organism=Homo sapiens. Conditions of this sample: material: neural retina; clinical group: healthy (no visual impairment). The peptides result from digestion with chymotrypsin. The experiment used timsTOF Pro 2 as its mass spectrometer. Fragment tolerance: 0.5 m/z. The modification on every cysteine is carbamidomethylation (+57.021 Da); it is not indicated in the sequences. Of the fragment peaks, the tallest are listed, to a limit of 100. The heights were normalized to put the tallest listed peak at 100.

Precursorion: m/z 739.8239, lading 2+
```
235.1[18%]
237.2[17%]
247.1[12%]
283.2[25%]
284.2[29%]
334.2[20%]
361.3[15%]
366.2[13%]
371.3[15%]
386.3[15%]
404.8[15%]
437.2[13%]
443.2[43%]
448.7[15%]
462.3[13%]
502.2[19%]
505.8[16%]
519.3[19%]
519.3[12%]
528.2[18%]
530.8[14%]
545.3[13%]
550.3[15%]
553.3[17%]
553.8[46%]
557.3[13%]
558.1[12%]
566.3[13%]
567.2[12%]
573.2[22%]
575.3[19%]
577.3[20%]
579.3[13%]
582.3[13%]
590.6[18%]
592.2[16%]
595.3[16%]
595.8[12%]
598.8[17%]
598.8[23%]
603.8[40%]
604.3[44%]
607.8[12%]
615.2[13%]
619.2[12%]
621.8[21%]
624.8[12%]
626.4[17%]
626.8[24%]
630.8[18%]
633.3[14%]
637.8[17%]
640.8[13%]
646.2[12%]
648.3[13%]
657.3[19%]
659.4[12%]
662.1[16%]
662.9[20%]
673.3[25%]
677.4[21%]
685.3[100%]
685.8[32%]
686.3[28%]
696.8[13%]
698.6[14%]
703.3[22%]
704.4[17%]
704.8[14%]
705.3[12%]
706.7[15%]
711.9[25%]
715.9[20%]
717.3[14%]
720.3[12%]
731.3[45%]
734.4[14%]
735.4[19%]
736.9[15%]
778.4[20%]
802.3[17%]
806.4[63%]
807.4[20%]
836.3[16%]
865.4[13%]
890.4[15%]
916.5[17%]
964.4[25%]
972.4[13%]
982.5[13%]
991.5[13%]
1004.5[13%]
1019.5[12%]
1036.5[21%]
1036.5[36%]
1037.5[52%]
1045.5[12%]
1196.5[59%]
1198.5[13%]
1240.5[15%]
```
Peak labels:
ion	m/z
y(2) +TY	283.2
y(3) +C	443.2
y(5) +TE	673.3
y(6) +E	802.3
b(2) +SF	235.1
b(3) +V	334.2
b(4) +K	462.3
b(6) +SQ	677.4
b(7) +E	806.4
b(9) +TE	1036.5
b(10) +C	1196.5
b(6)-18	659.4
b(8)-17	890.4
b(9)-17	1019.5
b(7) iso1	807.4
Proposed peptide: SFVKSQETECTY - very strong
PTMs: only the fixed ones
Chemical formula: C63H95N15O24S
Monoisotopic mass: 1477.6395 Da
Precursor mass error: -4.2 ppm
Explained intensity: 20%
Bonds covered: 7 of 11
Protein's organism: Homo sapiens
Measured neutral mass: 1477.633 Da
Peptide ends: one end was not made by the enzyme